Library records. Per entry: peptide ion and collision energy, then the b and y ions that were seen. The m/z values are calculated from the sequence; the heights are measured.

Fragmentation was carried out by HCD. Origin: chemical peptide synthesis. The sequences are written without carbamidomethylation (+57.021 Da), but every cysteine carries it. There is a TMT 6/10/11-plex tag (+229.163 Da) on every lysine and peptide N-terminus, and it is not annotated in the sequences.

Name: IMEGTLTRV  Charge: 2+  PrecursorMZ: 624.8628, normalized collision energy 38
761.406 = 100 <b5>
906.471 = 84 <y8>
603.337 = 75 <b3>
343.254 = 71 <b1>
566.323 = 71 <b8(2+)>
646.388 = 58 <y6>
874.491 = 53 <b6>
474.295 = 38 <b2>
775.431 = 36 <y7>
660.359 = 34 <b4>
975.538 = 26 <b7>
274.187 = 9 <y2>
118.086 = 8 <y1>
375.235 = 8 <y3>

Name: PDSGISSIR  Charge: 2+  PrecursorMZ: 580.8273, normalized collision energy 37
175.119 = 100 <y1>
719.405 = 92 <y7>
442.250 = 91 <b2>
873.452 = 32 <b7>
699.387 = 24 <b5>
586.303 = 21 <b4>
986.536 = 21 <b8>
786.419 = 19 <b6>
288.203 = 8 <y2>
575.351 = 8 <y5>
632.373 = 8 <y6>
529.282 = 7 <b3>
834.432 = 7 <y8>
462.267 = 5 <y4>
375.235 = 4 <y3>

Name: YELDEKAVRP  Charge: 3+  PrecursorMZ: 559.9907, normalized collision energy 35
464.793 = 100 <y6(2+)>
750.387 = 43 <b4>
654.366 = 34 <b7(2+)>
618.847 = 26 <b6(2+)>
703.900 = 21 <b8(2+)>
400.271 = 18 <y5(2+)>
578.848 = 16 <y8(2+)>
643.369 = 11 <y9(2+)>
116.071 = 10 <y1>
393.234 = 7 <b1>
635.360 = 7 <b3>
272.172 = 5 <y2>
879.430 = 4 <b5>
371.240 = 3 <y3>
442.277 = 3 <y4>

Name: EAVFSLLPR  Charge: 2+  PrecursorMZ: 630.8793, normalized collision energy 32
876.503 = 100 <b6>
989.587 = 90 <b7>
902.546 = 70 <y8>
763.419 = 66 <b5>
359.213 = 63 <b1>
272.172 = 46 <y2>
430.250 = 46 <b2>
529.318 = 46 <b3>
732.440 = 40 <y6>
676.387 = 30 <b4>
831.509 = 30 <y7>
175.119 = 29 <y1>
585.372 = 14 <y5>
385.256 = 10 <y3>
498.340 = 7 <y4>